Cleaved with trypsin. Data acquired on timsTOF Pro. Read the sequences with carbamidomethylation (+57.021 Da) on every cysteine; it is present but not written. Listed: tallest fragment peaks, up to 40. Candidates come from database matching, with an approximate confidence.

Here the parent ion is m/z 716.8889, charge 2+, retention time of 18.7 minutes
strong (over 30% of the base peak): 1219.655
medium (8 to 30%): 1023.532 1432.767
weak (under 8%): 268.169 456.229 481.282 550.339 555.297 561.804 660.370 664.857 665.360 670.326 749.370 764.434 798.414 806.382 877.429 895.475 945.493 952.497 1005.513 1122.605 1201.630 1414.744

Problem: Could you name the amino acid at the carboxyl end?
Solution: Lysine, K.

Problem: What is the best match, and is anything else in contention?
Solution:
* NVPVAGMVDKFQK - almost certain

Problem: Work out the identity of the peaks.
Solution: 268.169 (int PVA), 456.229 (int PVAGM), 481.282 (b5), 550.339 (y4), 555.297 (int PVAGMV), 561.804 (y10(2+)), 665.360 (y5), 764.434 (y6), 895.475 (y7), 952.497 (y8), 1005.513 (y9-18), 1023.532 (y9), 1122.605 (y10), 1219.655 (y11), 1432.767 (parent)

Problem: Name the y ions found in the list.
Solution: y4, y5, y6, y7, y8, y9, y10 and y11.

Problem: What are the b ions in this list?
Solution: b5.

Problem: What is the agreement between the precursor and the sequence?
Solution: Theoretical m/z 716.8845; mass error +6.2 ppm.

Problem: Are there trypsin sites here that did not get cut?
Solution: 1, namely after K10.